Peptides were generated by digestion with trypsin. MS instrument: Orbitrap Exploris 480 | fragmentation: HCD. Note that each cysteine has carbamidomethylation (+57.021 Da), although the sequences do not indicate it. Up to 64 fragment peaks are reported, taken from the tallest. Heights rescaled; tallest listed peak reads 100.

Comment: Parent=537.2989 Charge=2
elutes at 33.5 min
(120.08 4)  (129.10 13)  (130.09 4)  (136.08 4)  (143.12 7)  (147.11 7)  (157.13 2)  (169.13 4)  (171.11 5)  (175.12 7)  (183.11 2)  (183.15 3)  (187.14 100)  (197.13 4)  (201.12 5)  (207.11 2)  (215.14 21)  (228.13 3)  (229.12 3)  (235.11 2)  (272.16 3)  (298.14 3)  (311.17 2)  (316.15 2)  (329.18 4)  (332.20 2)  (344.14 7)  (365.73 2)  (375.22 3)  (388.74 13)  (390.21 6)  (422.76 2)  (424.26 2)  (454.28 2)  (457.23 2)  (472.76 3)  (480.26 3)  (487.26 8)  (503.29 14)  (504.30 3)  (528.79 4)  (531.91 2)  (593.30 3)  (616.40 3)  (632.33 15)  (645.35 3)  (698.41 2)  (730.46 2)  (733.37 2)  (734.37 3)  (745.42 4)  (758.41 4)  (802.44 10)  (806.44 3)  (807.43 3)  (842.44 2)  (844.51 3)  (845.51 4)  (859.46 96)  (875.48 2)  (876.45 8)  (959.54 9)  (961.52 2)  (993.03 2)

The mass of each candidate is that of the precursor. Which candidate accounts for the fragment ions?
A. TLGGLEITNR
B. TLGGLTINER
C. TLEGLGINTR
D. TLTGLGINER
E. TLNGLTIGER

Answer: A (TLGGLEITNR). Tally of matched b and y ions: 10 for A, 8 for B, 5 for C, 4 for D and 5 for E.

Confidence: 99%
Interpreted peaks:
175.12: y1
390.21: y3
503.29: y4
632.33: y5
745.42: y6
802.44: y7
859.46: y8
215.14: b2
272.16: b3
329.18: b4
842.44: y8-17
197.13: b2-18
311.17: b4-18
187.14: a2
143.12: int(LG-28)
171.11: int(LG)
228.13: int(LGG)